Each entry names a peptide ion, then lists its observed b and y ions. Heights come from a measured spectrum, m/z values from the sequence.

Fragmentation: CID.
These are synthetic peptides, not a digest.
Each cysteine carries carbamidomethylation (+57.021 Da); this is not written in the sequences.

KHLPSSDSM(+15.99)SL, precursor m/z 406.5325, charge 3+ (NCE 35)
132.1019:27(y1) 133.5842:2(b2^2+) 190.1263:1(b3^2+) 219.1339:49(y2) 238.6526:4(b4^2+)
266.1612:6(b2) 282.1686:7(b5^2+) 325.6847:5(b6^2+) 366.1693:1(y3) 383.1981:53(b7^2+)
426.7141:9(b8^2+) 453.2014:2(y4) 476.2980:2(b4) 500.2318:289(b9^2+) 543.7479:999(b10^2+)
563.3300:2(b5) 568.2283:1(y5) 650.3621:1(b6) 655.2603:1(y6) 742.2924:1(y7)
765.3890:4(b7) 839.3452:1(y8) 852.4210:1(b8) 952.4292:1(y9) 999.4564:1(b9)

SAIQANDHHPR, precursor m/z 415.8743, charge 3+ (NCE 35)
136.5895:1(y2^2+) 159.0764:105(b2) 175.1190:5(y1) 205.1190:7(y3^2+) 272.1605:109(b3)
272.1717:109(y2) 273.6484:58(y4^2+) 331.1619:7(y5^2+) 388.1833:51(y6^2+) 400.2191:25(b4)
409.2306:41(y3) 423.7019:88(y7^2+) 471.2562:13(b5) 487.7256:508(b9^2+) 487.7312:508(y8^2+)
536.2520:61(b10^2+) 544.2732:999(y9^2+) 546.2896:18(y4) 579.7917:32(y10^2+) 585.2991:4(b6)
661.3165:3(y5) 700.3260:4(b7) 775.3594:1(y6) 837.3849:1(b8) 846.3965:3(y7)

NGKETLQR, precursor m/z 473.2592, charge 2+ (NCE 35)
172.0717:15(b2) 175.1190:69(y1) 215.1082:9(b4^2+) 259.1583:10(y4^2+) 300.1666:40(b3)
303.1775:85(y2) 322.1741:4(b6^2+) 323.6796:13(y5^2+) 386.2034:13(b7^2+) 387.7271:437(y6^2+)
416.2378:518(y7^2+) 416.2616:518(y3) 429.2092:150(b4) 517.3093:437(y4) 530.2569:22(b5)
643.3409:33(b6) 646.3519:999(y5) 771.3995:55(b7) 774.4468:42(y6) 831.4683:17(y7)

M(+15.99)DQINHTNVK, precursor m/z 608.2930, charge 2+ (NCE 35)
246.1812:86(y2) 263.0696:139(b2) 299.6690:12(y5^2+) 356.6905:16(y6^2+) 360.2242:147(y3)
378.1607:1(b6^2+) 391.1282:445(b3) 413.2325:14(y7^2+) 428.6845:2(b7^2+) 461.2718:448(y4)
477.2618:592(y8^2+) 485.7060:146(b8^2+) 504.2122:261(b4) 535.2402:126(b9^2+) 598.3307:337(y5)
618.2552:57(b5) 712.3737:999(y6) 755.3141:274(b6) 825.4577:485(y7) 856.3618:118(b7)
953.5163:176(y8) 970.4047:186(b8) 1068.5432:54(y9) 1069.4731:560(b9)

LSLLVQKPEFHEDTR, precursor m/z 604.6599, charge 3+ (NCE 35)
175.1190:2(y1) 196.1004:1(y3^2+) 201.1234:15(b2) 260.6217:7(y4^2+) 276.1666:316(y2)
314.2074:46(b3) 329.1512:9(y5^2+) 391.1936:10(y3) 402.6854:85(y6^2+) 427.2915:41(b4)
440.2867:6(b8^2+) 515.7331:55(y8^2+) 520.2361:30(y4) 526.3599:25(b5) 578.3422:5(b10^2+)
579.7805:107(y9^2+) 643.8098:127(y10^2+) 646.8717:22(b11^2+) 654.4185:16(b6) 657.2951:20(y5)
693.3441:497(y11^2+) 711.3930:26(b12^2+) 749.8860:338(y12^2+) 768.9065:999(b13^2+) 782.5134:16(b7)
804.3635:9(y6) 806.4281:240(y13^2+) 819.4303:5(b14^2+) 849.9441:52(y14^2+) 879.5662:4(b8)
933.4061:6(y7) 1008.6088:33(b9) 1030.4589:51(y8) 1155.6772:5(b10) 1158.5538:4(y9)
1286.6124:1(y10)

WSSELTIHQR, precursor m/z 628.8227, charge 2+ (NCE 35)
175.1190:1(y1) 274.1186:105(b2) 303.1775:294(y2) 327.6877:14(y5^2+) 361.1506:18(b3)
384.2298:94(y6^2+) 440.2365:867(y3) 448.7511:43(y7^2+) 490.1932:88(b4) 492.2671:999(y8^2+)
535.7831:511(y9^2+) 553.3205:436(y4) 603.2773:254(b5) 654.3682:903(y5) 704.3250:96(b6)
767.4523:521(y6) 817.4091:53(b7) 896.4948:248(y7) 954.4680:256(b8) 983.5269:473(y8)
1070.5588:123(y9) 1082.5265:110(b9)

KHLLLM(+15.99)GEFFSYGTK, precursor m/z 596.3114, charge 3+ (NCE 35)
248.1605:25(y2) 266.1612:65(b2) 278.1423:4(y5^2+) 303.2103:19(b5^2+) 305.1819:62(y3)
351.6765:61(y6^2+) 376.7280:201(b6^2+) 379.2452:203(b3) 405.2387:72(b7^2+) 425.2107:198(y7^2+)
468.2453:130(y4) 469.7600:672(b8^2+) 492.3293:137(b4) 518.2427:51(y9^2+) 543.2943:727(b9^2+)
555.2773:492(y5) 591.7604:7(y10^2+) 605.4133:223(b5) 616.8284:257(b10^2+) 648.3025:320(y11^2+)
660.3445:145(b11^2+) 702.3457:857(y6) 704.8445:277(y12^2+) 741.8762:47(b12^2+) 752.4487:244(b6)
761.3865:213(y13^2+) 770.3868:54(b13^2+) 809.4702:57(b7) 820.9107:145(b14^2+) 829.9160:82(y14^2+)
849.4141:999(y7) 938.5128:181(b8) 978.4567:95(y8) 1035.4781:309(y9) 1085.5812:34(b9)
1182.5135:29(y10) 1232.6497:4(b10) 1319.6816:2(b11) 1408.6818:4(y12)

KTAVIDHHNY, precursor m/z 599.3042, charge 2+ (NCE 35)
182.0812:13(y1) 230.1499:46(b2) 257.1734:11(b5^2+) 296.1241:145(y2) 301.1870:19(b3)
343.1381:6(y5^2+) 383.2163:20(b7^2+) 399.6801:14(y6^2+) 400.2554:120(b4) 433.1830:269(y3)
449.2143:22(y7^2+) 451.7458:153(b8^2+) 484.7329:41(y8^2+) 508.7672:999(b9^2+) 513.3395:183(b5)
535.2567:486(y9^2+) 570.2419:781(y4) 628.3665:711(b6) 685.2689:268(y5) 765.4254:222(b7)
798.3529:274(y6) 897.4213:88(y7) 902.4843:298(b8) 968.4584:237(y8) 1016.5272:15(b9)
1069.5061:245(y9)

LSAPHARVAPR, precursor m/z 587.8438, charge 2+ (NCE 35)
175.1190:212(y1) 201.1234:102(b2) 272.1605:392(b3) 272.1717:392(y2) 289.1583:14(b6^2+)
335.2114:32(y6^2+) 343.2088:181(y3) 367.2088:43(b7^2+) 369.2133:22(b4) 403.7408:34(y7^2+)
416.7430:54(b8^2+) 442.2773:314(y4) 452.2616:999(b9^2+) 452.2672:999(y8^2+) 487.7858:424(y9^2+)
506.2722:120(b5) 531.3018:185(y10^2+) 577.3093:74(b6) 598.3784:56(y5) 669.4155:111(y6)
733.4104:258(b7) 806.4744:43(y7) 832.4788:188(b8) 903.5159:967(b9) 903.5272:967(y8)
974.5643:80(y9) 1000.5687:259(b10) 1061.5963:8(y10)

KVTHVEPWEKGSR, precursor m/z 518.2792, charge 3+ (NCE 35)
160.0899:1(y3^2+) 165.1128:1(b3^2+) 175.1190:44(y1) 224.1373:28(y4^2+) 228.1707:35(b2)
233.6423:1(b4^2+) 262.1510:19(y2) 283.1765:17(b5^2+) 288.6586:16(y5^2+) 319.1725:156(y3)
329.2183:24(b3) 347.6978:110(b6^2+) 381.6983:61(y6^2+) 396.2242:26(b7^2+) 430.2247:999(y7^2+)
447.2674:193(y4) 466.2773:116(b4) 489.2638:117(b8^2+) 494.7460:131(y8^2+) 544.2802:163(y9^2+)
553.7851:112(b9^2+) 565.3456:87(b5) 576.3100:196(y5) 612.8096:341(y10^2+) 617.8326:25(b10^2+)
646.3433:47(b11^2+) 663.3335:988(y11^2+) 689.8593:36(b12^2+) 694.3882:349(b6) 712.8677:506(y12^2+)
762.3893:64(y6) 791.4410:14(b7) 859.4421:194(y7) 977.5203:12(b8) 988.4847:69(y8)
1087.5531:45(y9) 1106.5629:35(b9) 1224.6119:1(y10)

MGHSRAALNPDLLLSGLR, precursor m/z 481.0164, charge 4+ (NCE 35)
173.1159:9(y3^2+) 175.1190:26(y1) 189.0692:4(b2) 190.4253:3(b5^3+) 207.0837:13(b4^2+)
214.1043:9(b6^3+) 216.6319:34(y4^2+) 273.1739:171(y5^2+) 275.4780:7(b8^3+) 285.1343:13(b5^2+)
288.2030:47(y2) 320.6528:60(b6^2+) 326.1281:33(b3) 329.7159:88(y6^2+) 345.2245:302(y3)
356.1714:12(b7^2+) 384.1856:68(b11^3+) 386.2580:41(y7^2+) 412.7134:29(b8^2+) 413.1602:29(b4)
421.8803:165(b12^3+) 432.2565:667(y4) 443.7715:119(y8^2+) 459.5750:797(b13^3+) 469.7349:176(b9^2+)
492.2979:20(y9^2+) 497.2697:735(b14^3+) 518.2613:29(b10^2+) 526.2803:875(b15^3+) 532.6458:35(y15^3+)
545.2875:474(b16^3+) 545.3406:474(y5) 549.3193:32(y10^2+) 569.2613:340(b5) 575.7747:259(b11^2+)
578.3321:51(y16^3+) 597.3392:105(y17^3+) 632.3168:999(b12^2+) 640.2984:68(b6) 641.3799:33(y12^2+)
658.4246:72(y6) 676.8984:22(y13^2+) 688.8588:998(b13^2+) 711.3355:10(b7) 745.4008:130(b14^2+)
754.9490:6(y14^2+) 771.5087:20(y7) 798.4650:11(y15^2+) 824.4196:6(b8) 873.9696:2(b17^2+)
886.5356:5(y8) 895.5052:1(y17^2+) 938.4625:8(b9) 983.5884:1(y9)

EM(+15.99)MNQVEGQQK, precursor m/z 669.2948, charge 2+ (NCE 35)
275.1714:110(y2) 277.0853:35(b2) 295.1506:3(y5^2+) 403.2299:46(y3) 408.1258:26(b3)
460.2514:864(y4) 465.7356:20(y8^2+) 522.1687:51(b4) 531.2559:148(y9^2+) 589.2940:999(y5)
650.2272:62(b5) 688.3624:488(y6) 749.2957:80(b6) 816.4210:188(y7) 878.3383:90(b7)
930.4639:209(y8) 935.3597:16(b8) 1061.5044:178(y9) 1063.4183:41(b9) 1191.4769:32(b10)